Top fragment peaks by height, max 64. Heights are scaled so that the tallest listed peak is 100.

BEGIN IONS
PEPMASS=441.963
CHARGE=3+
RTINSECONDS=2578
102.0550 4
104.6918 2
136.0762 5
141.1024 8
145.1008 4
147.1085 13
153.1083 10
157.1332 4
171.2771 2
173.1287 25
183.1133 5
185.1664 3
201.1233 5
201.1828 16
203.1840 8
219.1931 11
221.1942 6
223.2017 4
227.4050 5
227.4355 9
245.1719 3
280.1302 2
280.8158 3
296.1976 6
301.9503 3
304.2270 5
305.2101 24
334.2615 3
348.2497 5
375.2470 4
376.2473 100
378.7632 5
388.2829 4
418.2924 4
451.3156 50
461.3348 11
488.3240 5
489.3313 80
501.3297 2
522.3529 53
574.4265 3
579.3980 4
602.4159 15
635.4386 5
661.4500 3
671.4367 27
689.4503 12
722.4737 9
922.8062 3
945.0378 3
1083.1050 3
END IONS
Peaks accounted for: y1 (451.3156) | y2 (522.3529) | y3 (635.4386) | y4 (722.4737) | b1 (376.2473) | b2 (489.3313) | b3 (602.4159) | b4 (689.4503) | b4-H2O (671.4367) | a1 (348.2497) | a2 (461.3348) | a3 (574.4265) | a4 (661.4500) | int(LS-CO) (173.1287) | int(LS-H2O) (183.1133) | int(LS) (201.1233) | intact tag (305.2101)
Sequence: (itraq8)-ALLSLAK(itraq8) (99%)
Chemical formula: C47[13C]14H110N14[15N]2O15
Calculated mass: 1322.8747 Da
Matched intensity: 71%
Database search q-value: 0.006
Order not shown by the fragments: none

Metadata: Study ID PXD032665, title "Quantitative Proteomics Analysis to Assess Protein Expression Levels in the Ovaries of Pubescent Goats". The sample was taken from Capra hircus. Sample conditions: strain: Anhui white goat; material: ovary; itraq mix: prepubertal and pubertal ovaries. The peptides result from digestion with trypsin. These spectra were measured on Q Exactive HF.